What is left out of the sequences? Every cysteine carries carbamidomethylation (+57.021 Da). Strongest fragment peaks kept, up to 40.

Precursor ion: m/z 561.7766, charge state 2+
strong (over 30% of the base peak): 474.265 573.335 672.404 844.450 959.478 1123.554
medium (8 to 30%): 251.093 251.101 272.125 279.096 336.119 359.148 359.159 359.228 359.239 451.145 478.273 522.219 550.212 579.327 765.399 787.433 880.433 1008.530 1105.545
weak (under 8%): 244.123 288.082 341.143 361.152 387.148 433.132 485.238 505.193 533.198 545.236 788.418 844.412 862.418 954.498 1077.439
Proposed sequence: YDGDVVDIAR
Est. probability: 99%
Modified residues: none
Formula: C48H75N13O18
Matched intensity: 63%
Bonds covered: 7 of 9
Source protein: Glucose-1-phosphate thymidylyltransferase (CCNA_01199, A0A0H3C7C7)
Species: Caulobacter vibrioides
Peptide ends: one end was not made by the enzyme
Stretches of unproven order: I8-R10
Peak identities:
a2+: 251.101
internal GDV: 272.125
b2+: 279.096
internal DGD: 288.082
b3+: 336.119
y3+: 359.239
internal DGDV: 387.148
b4-H2O+: 433.132
b4+: 451.145
y4+: 474.265
a5+: 522.219
b5+: 550.212
y5+: 573.335
y6+: 672.404
y7+: 787.433
y8+: 844.450
y9+: 959.478

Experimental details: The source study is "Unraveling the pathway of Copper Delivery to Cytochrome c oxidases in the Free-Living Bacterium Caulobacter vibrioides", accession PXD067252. The sample derives from Caulobacter vibrioides NA1000. The protein sample was treated with trypsin for digestion. Instrument | timsTOF Pro.